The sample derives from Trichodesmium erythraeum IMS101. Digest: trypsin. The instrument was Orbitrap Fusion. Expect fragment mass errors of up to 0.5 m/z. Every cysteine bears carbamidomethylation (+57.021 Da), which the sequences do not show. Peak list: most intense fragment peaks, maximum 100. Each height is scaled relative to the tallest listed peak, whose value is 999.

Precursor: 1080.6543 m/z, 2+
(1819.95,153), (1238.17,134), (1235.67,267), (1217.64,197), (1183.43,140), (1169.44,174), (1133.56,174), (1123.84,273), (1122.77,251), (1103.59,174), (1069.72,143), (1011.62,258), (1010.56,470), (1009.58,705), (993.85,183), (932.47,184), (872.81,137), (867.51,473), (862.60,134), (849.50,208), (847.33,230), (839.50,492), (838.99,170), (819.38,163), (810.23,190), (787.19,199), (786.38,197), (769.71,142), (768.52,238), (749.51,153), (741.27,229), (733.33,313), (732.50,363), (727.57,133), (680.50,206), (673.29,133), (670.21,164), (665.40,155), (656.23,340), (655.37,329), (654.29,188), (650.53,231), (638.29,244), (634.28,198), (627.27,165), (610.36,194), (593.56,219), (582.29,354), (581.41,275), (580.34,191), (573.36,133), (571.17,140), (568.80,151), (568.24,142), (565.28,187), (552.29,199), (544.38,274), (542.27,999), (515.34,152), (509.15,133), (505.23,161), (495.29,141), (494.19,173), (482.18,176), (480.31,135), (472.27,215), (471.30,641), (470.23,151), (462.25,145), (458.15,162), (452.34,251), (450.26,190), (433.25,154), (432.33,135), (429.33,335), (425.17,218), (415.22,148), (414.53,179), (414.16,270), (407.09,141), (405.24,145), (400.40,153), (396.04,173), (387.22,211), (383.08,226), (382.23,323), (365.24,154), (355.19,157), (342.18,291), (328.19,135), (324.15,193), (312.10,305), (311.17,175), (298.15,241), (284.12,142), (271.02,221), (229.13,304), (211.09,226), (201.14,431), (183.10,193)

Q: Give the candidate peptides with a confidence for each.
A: VEISPITANLLGLALIAGPIGK
Confidence: very high, 99%
Next best: -

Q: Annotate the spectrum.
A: a2 at 201.14; b2-H2O at 211.09; b2 at 229.13; b3-H2O at 324.15; b3 at 342.18; y4 at 414.16; b4 at 429.33; y5 at 471.30; y5 isotope at 472.27; y6 at 542.27; y7 at 655.37; y8 at 768.52; y8 isotope at 769.71; y9 at 839.50; y11 at 1009.58; y11 isotope at 1010.56; y12 at 1122.77; b11-H2O at 1133.56; y13 at 1235.67

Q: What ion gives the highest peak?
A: mz=542.27; ion=y6; description=the last 6 residues (AGPIGK), charge 1+

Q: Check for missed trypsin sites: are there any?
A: Zero missed sites.